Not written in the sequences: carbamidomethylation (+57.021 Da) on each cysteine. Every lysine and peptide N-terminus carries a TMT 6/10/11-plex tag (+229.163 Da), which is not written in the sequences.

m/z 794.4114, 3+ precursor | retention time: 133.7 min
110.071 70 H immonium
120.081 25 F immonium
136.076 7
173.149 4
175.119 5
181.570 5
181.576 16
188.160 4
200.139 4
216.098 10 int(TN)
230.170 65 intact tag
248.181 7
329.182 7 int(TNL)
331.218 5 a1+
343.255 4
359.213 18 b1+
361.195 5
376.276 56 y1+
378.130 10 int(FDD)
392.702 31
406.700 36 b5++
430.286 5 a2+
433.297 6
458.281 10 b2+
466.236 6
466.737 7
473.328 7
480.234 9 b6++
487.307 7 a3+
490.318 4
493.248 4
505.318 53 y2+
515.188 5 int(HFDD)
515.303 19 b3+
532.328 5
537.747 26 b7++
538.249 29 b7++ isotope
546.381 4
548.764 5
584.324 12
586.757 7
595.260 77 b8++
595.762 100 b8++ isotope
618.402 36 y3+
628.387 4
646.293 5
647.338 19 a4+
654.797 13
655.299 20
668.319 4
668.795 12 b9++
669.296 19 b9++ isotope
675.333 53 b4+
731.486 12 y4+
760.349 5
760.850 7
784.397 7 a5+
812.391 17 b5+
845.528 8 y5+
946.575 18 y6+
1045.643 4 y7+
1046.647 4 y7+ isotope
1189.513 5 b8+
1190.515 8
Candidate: EVGCHFDDFVTNLIEK (prob. 99%)
PTMs: only the fixed ones; Calculated mass: 2380.2139 Da; Error: -0.6 ppm; Protein's organism: Mus musculus; Measured neutral mass: 2380.212 Da; Order taken from the database: none

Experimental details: The sample derives from Mus musculus. Recorded for this sample: strain: C57BL/6J background; material: hippocampus; time: postnatal day 20; extract: total proteome (phospho-enrichment flow-through), high-pH reversed-phase fraction; tmt mix: 5 control and 5 Ndr1/2 double knockout hippocampi; fraction: high-pH fraction 4. The protease used was trypsin. These are HCD spectra acquired on Orbitrap Eclipse.